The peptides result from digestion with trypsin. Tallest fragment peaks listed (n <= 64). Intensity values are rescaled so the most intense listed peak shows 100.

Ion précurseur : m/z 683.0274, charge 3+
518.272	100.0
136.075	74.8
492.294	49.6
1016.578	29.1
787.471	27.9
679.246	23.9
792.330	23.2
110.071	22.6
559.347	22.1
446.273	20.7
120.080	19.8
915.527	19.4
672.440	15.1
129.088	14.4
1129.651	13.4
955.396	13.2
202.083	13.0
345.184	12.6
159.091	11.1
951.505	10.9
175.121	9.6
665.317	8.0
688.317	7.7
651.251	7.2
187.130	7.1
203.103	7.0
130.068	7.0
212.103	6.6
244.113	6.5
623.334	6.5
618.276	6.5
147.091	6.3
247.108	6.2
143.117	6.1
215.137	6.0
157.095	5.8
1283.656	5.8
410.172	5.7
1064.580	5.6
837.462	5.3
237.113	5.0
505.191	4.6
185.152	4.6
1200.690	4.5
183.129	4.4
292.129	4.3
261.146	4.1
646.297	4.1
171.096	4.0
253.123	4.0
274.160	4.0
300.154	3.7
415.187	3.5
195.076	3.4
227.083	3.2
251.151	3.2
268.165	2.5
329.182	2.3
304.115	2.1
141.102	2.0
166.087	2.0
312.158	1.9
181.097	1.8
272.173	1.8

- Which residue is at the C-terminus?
  Arginine, R.

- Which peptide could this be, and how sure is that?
  - NSSTDIQTALTQDLITAVR	firm, 99%

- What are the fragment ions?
  175.121 y1 | 202.083 b2 | 304.115 STD internal | 446.273 y4 | 505.191 b5 | 618.276 b6 | 672.440 y6 | 787.471 y7 | 915.527 y8 | 1016.578 y9 | 1129.651 y10 | 1200.690 y11

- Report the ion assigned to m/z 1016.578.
  mz=1016.578; ion=y9; description=the last 9 residues (TQDLITAVR), charge 1+

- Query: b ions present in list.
  b2, b5 and b6.

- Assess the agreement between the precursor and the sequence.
  A theoretical m/z of 683.0270 puts the error at +0.5 ppm.